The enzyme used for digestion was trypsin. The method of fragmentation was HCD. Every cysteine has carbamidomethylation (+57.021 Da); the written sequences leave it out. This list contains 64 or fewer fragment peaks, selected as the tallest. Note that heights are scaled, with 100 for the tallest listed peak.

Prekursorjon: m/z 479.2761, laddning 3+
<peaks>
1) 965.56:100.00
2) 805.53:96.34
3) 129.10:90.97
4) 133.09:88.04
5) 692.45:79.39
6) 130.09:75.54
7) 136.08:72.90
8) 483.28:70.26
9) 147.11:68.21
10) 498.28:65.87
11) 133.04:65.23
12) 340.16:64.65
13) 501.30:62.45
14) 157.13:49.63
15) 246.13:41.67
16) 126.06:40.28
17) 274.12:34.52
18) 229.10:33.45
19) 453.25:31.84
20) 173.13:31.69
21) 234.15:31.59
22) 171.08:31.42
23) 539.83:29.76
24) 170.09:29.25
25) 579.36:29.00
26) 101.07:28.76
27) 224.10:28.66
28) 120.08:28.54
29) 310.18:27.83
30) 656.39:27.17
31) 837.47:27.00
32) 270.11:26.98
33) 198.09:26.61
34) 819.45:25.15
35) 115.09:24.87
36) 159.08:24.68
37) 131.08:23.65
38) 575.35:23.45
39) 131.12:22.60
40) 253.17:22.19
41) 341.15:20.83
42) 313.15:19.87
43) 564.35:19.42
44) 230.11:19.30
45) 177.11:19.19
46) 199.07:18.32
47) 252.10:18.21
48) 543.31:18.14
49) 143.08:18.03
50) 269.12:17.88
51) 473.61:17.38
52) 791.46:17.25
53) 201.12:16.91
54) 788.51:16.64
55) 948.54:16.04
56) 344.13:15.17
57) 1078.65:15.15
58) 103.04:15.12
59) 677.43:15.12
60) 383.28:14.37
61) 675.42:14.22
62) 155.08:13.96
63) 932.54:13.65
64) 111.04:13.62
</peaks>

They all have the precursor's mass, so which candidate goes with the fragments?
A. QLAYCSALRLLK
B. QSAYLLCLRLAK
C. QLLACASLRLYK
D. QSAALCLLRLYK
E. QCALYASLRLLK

D: QSAALCLLRLYK. The number of matched b and y ions is 1 for A, 2 for B, 4 for C, 10 for D and 1 for E.

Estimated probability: 99%
Peaks accounted for: [(101.07, "a1"), (115.09, "int AA-CO"), (129.10, "y1-H2O"), (130.09, "y1-NH3"), (131.08, "int SA-CO"), (133.04, "imm. C(cam)"), (136.08, "imm. Y"), (143.08, "int AA"), (147.11, "y1"), (159.08, "int SA"), (198.09, "b2-H2O"), (199.07, "b2-NH3"), (230.11, "int SAA"), (246.13, "int LC-CO"), (269.12, "b3-H2O"), (270.11, "b3-NH3"), (274.12, "int LC"), (310.18, "y2"), (340.16, "b4-H2O"), (341.15, "b4-NH3"), (383.28, "int LLR"), (453.25, "b5-H2O"), (483.28, "y7 2+"), (498.28, "b9-H2O 2+"), (539.83, "y8 2+"), (543.31, "int CLLR"), (575.35, "y9 2+"), (579.36, "y4"), (675.42, "y5-NH3"), (692.45, "y5"), (788.51, "y6-NH3"), (805.53, "y6"), (948.54, "y7-NH3"), (965.56, "y7"), (1078.65, "y8")]